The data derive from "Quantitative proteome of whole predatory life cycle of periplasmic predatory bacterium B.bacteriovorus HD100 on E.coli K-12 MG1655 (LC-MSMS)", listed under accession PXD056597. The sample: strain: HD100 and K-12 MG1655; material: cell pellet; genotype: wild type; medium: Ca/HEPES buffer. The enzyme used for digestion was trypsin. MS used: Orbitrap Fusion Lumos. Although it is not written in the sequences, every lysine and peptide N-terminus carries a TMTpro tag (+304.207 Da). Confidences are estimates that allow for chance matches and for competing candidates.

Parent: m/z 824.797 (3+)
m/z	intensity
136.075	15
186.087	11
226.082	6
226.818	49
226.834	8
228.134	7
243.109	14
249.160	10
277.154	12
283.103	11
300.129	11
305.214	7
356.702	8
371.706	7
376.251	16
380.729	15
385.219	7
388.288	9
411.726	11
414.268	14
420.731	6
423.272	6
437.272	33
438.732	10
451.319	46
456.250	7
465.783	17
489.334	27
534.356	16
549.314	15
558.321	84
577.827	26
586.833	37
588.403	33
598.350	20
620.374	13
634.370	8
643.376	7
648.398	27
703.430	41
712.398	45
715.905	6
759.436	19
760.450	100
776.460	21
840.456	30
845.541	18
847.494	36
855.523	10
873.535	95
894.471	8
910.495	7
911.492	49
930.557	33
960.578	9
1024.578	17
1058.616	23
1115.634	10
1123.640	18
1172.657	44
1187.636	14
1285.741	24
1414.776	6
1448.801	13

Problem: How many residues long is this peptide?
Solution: Number of residues: 18.

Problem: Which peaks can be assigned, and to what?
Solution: 451.319 [y1 +K] | 598.350 [y2 +M[Oxidation]] | 712.398 [y3 +N] | 356.702 [y3++] | 840.456 [y4 +Q] | 420.731 [y4++] | 911.492 [y5 +A] | 456.250 [y5++] | 1024.578 [y6 +L] | 1187.636 [y7 +Y] | 1414.776 [y10 +GGI] | 376.251 [b1 +A] | 489.334 [b2 +L] | 588.403 [b3 +V] | 703.430 [b4 +D] | 760.450 [b5 +G] | 873.535 [b6 +I] | 930.557 [b7 +G] | 1058.616 [b8 +Q] | 1115.634 [b9 +G] | 1172.657 [b10 +G] | 1285.741 [b11 +I] | 1448.801 [b12 +Y] | 534.356 [y2-CH4SO] | 648.398 [y3-CH4SO] | 776.460 [y4-CH4SO] | 847.494 [y5-CH4SO] | 894.471 [y5-NH3] | 960.578 [y6-CH4SO] | 1123.640 [y7-CH4SO] | 855.523 [b6-H2O] | 845.541 [a6] | 186.087 [internal-GQ] | 228.134 [internal-GIG] | 243.109 [internal-QN] | 249.160 [internal-IY-CO] | 277.154 [internal-IY] | 300.129 [internal-GQGG] | 136.075 [immonium Y] | 305.214 [whole tag]

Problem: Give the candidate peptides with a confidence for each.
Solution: ALVDGIGQGGIYLAQNM[Oxidation]K
ID confidence: secure

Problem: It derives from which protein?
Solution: MaoC family protein (maoC, Q6MPS9), residues 64 to 81.

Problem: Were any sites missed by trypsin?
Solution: Missed sites: 0.

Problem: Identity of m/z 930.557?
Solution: You are looking at b7 at m/z 930.557, which corresponds to the first 7 residues (ALVDGIG), charge 1+.

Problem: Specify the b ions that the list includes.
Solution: b1, b2, b3, b4, b5, b6, b7, b8, b9, b10, b11 and b12.